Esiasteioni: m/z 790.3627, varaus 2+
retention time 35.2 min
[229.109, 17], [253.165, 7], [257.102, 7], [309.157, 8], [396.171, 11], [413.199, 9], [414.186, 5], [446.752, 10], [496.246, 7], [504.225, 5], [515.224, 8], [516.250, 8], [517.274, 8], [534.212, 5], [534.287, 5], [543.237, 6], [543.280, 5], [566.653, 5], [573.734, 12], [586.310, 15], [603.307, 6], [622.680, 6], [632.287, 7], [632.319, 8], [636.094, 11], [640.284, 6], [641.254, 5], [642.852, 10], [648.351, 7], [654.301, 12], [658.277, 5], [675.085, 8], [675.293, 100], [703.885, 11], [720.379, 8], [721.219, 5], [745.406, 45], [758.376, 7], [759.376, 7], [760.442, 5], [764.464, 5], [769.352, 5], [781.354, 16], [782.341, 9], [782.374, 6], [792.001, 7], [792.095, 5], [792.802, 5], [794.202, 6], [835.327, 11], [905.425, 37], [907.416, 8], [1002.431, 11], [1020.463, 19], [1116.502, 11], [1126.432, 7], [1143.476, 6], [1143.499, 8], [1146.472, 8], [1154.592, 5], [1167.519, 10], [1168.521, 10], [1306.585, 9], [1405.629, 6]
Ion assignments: y5 648.35; y6 +P 745.41; y7 +C(+57.02) 905.43; y8 +D 1020.46; y9 +F 1167.52; b2 +C(+39.99)L 257.10; b3 +R 413.20; b5 +FD 675.29; b6 +C(+57.02) 835.33; b8(2+) +PP 515.22; b9 +N 1143.48; b11 +YV 1405.63; y10-NH3 1306.59; b3-NH3 396.17; b4-NH3 543.24; b5-NH3 658.28; b9-NH3 1126.43; prec-H2O(2+) 781.35; internal PPN 309.16; y9 isotope 1168.52
Proposed peptides:
1) C(+39.99)LRFDC(+57.02)PPNYVR (prob. 70%)
2) anything else (prob. 30%)
Precursor neutral mass: 1578.711 Da

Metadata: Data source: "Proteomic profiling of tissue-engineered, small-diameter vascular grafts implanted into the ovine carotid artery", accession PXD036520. The sample was obtained from Ovis aries. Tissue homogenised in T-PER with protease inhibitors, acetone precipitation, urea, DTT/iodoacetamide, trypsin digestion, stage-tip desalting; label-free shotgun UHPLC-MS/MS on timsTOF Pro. The proteins underwent trypsin digestion. Recorded on timsTOF Pro.